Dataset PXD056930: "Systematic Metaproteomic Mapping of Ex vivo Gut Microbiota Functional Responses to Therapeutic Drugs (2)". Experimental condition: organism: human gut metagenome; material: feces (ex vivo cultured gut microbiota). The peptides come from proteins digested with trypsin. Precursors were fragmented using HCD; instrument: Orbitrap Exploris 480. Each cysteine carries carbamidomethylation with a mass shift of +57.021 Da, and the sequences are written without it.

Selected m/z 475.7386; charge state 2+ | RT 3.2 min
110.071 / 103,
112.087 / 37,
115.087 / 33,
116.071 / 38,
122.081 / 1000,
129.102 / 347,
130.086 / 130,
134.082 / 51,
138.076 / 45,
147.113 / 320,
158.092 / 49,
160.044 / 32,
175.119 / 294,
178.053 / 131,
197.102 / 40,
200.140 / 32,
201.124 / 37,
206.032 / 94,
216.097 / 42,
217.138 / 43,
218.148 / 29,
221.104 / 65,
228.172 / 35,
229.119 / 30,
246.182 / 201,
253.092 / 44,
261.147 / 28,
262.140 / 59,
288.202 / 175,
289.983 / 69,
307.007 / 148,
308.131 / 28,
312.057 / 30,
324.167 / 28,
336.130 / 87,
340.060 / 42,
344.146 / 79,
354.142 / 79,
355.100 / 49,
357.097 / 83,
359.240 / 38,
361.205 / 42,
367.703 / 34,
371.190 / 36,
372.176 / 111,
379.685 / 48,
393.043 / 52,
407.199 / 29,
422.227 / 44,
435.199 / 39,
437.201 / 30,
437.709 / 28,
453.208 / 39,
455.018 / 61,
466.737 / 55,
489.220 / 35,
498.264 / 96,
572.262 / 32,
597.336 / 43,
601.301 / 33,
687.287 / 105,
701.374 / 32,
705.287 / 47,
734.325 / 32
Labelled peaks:
immonium H 110.071
y1-18 129.102
y1-17 130.086
y1 147.113
y2-18 228.172
y2 246.182
int(SHV) 324.167
b3-18 336.130
b6-18^2 344.146
b3 354.142
y3 361.205
y6^2 367.703
b4-18 435.199
b4 453.208
precursor-18^2 466.737
int(HVHD) 489.220
y4 498.264
b5-18 572.262
y5 597.336
b6-18 687.287
b6 705.287
Assignment: ESHVHDVK
P(correct): 99%
PTMs: none
Molecular formula: C40H63N13O14
Theoretical neutral mass: 949.4617 Da
Precursor mass error: +0.9 ppm
Intensity explained: 36%
Backbone bonds with an ion: 6 of 7